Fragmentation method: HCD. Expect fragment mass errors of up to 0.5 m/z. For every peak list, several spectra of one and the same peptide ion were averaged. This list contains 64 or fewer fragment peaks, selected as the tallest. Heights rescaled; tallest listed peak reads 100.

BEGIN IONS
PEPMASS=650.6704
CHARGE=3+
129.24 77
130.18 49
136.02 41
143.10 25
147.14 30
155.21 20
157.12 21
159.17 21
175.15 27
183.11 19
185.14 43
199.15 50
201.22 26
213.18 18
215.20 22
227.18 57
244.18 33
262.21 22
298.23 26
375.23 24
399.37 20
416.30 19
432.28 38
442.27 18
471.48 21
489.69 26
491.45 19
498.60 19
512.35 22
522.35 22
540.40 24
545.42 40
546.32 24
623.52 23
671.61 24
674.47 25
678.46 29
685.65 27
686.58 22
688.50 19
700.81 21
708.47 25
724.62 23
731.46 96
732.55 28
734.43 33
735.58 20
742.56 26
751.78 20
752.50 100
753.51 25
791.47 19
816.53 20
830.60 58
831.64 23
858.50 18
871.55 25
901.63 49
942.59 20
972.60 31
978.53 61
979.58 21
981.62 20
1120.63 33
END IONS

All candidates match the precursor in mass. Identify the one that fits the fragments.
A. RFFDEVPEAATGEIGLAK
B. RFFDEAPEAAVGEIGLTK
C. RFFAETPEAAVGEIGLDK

C.

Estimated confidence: 99%
Annotated peaks:
129.24 a1 or y1-H2O
147.14 y1
244.18 y2-H2O
262.21 y2
375.23 y3
432.28 y4
522.35 b4
545.42 y5
674.47 y6
731.46 y7
732.55 y7 isotope
734.43 b6-H2O
735.58 b6-H2O isotope
752.50 b6
753.51 b6 isotope
830.60 y8
831.64 y8 isotope
901.63 y9
972.60 y10
978.53 b8
979.58 b8 isotope
1120.63 b10